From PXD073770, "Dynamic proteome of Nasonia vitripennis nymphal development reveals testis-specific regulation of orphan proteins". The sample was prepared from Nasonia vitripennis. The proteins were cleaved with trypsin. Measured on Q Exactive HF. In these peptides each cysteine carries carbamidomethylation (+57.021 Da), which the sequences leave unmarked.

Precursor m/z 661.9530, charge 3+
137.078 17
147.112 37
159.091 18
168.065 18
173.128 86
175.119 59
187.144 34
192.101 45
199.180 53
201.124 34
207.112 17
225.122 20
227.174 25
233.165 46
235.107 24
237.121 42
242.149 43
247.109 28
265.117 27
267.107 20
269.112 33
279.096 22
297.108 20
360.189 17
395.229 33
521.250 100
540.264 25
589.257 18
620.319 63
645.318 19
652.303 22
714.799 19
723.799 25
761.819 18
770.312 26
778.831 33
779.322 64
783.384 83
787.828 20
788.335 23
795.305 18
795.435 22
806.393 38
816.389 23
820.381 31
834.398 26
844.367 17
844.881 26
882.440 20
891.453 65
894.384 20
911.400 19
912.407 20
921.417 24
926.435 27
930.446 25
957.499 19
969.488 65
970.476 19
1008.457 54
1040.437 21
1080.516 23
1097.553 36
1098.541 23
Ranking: none found
Precursor neutral mass: 1982.837 Da